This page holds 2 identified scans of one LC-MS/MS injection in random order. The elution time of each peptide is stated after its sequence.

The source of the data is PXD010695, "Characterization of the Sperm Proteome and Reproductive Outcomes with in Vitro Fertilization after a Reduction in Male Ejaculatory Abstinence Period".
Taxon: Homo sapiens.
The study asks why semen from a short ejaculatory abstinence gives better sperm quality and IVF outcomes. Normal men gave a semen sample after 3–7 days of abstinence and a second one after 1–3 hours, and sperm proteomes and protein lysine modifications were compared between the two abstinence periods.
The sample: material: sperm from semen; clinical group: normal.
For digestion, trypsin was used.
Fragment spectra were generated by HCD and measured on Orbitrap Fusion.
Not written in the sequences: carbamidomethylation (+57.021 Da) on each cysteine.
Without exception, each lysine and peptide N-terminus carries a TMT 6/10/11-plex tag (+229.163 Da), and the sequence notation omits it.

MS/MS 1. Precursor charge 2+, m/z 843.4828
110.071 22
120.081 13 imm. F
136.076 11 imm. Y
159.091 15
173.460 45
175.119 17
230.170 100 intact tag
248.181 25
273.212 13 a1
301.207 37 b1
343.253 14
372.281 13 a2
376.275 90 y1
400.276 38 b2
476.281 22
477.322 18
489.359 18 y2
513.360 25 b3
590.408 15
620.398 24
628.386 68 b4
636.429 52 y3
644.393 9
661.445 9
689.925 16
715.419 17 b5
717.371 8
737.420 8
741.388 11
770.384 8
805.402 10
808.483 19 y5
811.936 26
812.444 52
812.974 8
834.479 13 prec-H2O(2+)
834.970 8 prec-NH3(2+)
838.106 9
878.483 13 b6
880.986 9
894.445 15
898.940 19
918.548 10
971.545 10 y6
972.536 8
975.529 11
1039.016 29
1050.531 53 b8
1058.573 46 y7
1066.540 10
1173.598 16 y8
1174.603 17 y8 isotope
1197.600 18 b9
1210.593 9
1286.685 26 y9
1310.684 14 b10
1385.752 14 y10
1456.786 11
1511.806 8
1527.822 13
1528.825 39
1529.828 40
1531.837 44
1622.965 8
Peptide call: AVLN[+0.9840]SYGDFIK, secure, 99%
RT: 30.8 min

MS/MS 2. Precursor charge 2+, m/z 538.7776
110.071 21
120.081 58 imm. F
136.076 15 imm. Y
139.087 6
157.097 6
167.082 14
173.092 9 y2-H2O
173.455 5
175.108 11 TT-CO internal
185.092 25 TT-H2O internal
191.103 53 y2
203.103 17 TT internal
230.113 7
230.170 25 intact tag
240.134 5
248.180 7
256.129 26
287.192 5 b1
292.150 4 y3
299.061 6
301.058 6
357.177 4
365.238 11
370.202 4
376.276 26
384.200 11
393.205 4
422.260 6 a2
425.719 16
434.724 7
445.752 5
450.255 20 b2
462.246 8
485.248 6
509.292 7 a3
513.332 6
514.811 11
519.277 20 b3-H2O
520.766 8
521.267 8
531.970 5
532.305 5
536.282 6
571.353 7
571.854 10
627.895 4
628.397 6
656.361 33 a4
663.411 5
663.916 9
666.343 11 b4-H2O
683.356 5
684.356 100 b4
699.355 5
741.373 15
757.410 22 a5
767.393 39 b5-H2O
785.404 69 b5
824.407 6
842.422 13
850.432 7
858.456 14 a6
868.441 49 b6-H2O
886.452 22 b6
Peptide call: GYSFTTTA, secure, 98%
RT: 23.5 min